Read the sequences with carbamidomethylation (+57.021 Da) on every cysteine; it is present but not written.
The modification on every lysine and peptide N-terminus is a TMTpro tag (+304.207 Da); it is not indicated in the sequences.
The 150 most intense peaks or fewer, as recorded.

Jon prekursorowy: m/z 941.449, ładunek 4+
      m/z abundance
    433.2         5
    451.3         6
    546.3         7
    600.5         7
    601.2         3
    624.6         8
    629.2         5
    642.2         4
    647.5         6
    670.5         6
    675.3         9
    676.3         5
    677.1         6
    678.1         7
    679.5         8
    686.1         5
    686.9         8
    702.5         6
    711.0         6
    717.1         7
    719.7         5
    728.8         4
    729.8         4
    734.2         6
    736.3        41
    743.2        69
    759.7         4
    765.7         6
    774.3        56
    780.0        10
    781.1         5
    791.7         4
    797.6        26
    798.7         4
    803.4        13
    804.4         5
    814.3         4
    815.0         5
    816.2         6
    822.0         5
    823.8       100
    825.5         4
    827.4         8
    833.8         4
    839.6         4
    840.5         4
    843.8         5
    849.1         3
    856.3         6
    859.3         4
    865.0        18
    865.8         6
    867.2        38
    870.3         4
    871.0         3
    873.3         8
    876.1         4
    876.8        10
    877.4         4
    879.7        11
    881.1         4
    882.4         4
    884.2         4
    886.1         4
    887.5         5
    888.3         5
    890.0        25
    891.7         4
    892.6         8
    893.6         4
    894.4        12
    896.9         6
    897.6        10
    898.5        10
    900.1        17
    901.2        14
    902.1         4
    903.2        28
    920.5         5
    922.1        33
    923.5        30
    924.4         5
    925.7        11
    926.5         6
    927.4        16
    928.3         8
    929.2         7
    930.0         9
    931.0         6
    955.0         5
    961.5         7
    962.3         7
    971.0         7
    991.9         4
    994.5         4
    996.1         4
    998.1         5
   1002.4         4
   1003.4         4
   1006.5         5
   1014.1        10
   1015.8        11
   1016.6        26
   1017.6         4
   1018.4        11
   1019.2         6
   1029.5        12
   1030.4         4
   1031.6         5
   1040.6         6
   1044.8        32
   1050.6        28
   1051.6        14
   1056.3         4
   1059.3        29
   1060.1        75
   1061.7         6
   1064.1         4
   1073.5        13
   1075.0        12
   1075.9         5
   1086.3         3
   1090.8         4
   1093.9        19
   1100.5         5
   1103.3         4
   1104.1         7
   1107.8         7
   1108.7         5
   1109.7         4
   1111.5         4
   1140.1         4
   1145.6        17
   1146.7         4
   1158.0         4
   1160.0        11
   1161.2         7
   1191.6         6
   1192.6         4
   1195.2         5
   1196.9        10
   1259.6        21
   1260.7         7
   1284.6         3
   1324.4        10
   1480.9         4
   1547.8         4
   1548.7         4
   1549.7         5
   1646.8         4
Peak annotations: 433.2 = y3 +EER, 546.3 = y4 +L, 675.3 = y5 +E, 803.4 = y6 +Q, 1284.6 = y11, 1548.7 = y13 +PS[+79.9663], 823.8 = y14^2+ +P, 867.2 = y15^2+ +S, 1018.4 = y18^2+ +AAC, 1196.9 = y21^2+ +LPF, 743.2 = b14^2+, 865.0 = b16^2+ +PF, 898.5 = y7-H2O, 1547.8 = y14-H3PO4, 774.3 = y14-H3PO4^2+, 1050.6 = b20-H2O^2+, 1029.5 = y8 or b8, 804.4 = y6 isotope
Peptide matches:
1. SGHLGSGEGGNGGLPFAACSPPS[+79.9663]PSALIQELEER, about even, 60%
2. SGHLGSGEGGNGGLPFAACSPPSPS[+79.9663]ALIQELEER, less likely, 30%
The site of the modification is ambiguous.
Protein: Leucine zipper putative tumor suppressor 3 (Lzts3, A2AHG0)

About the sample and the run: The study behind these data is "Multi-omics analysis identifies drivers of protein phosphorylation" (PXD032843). Sample source (organism): Mus musculus. Experimental condition: strain: Collaborative Cross strains (mixed in multiplex); material: kidney; treatment: fasted 6 hours; extract: Fe-NTA phosphopeptide enrichment; multiplexed samples: male and female mice of 58 Collaborative Cross strains plus pooled reference. Protease for the digest: trypsin. Peptides were fragmented with CID. Fragment m/z values are accurate only to about 0.5.